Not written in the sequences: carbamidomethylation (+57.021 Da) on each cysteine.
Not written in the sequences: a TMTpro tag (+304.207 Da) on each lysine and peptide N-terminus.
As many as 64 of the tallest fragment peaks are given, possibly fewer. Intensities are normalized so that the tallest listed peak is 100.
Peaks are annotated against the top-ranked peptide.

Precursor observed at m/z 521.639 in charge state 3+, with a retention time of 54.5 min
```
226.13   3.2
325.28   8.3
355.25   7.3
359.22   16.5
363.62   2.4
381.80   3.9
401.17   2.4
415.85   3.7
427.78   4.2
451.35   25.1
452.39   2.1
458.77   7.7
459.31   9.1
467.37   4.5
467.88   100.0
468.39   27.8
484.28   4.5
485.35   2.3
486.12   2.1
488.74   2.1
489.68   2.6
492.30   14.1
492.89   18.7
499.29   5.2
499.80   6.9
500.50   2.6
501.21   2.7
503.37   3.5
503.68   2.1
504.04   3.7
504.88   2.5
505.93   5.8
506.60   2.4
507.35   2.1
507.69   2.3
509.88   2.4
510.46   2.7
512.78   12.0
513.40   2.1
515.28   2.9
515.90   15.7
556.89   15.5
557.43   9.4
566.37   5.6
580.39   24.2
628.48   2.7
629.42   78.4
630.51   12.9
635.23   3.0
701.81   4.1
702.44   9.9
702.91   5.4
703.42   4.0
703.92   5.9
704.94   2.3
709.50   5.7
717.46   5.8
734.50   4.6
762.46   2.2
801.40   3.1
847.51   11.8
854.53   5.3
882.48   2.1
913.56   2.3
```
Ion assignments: 451.35 (y(1) +K), 580.39 (y(2) +E), 709.50 (y(3) +E), 467.88 (y(5)^2 +PQ), 629.42 (b(4)), 854.53 (b(6) +PQ), 427.78 (b(6)^2), 492.30 (b(7)^2 +E), 556.89 (b(8)^2 +E), 452.39 (y(1) iso1), 630.51 (b(4) iso1)
Candidate: GGPLPQEEK, secure, 99%
PTMs: only the fixed ones
Bond coverage: 4 of 8
Source protein: pre-mRNA 3' end processing protein WDR33 (WDR33, Q9C0J8)
Protein's organism: Homo sapiens

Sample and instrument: Taxon: Homo sapiens. Sample conditions: material: cultured cells; extract: OOPS interface (RNA-bound proteins); mixed conditions: mesothelioma patient-derived cell lines 7T, 8T, 13T and healthy primary control cells. Proteins were digested with trypsin. Instrument = Orbitrap Fusion Lumos; fragmentation = CID. Fragment tolerance: 0.5 m/z.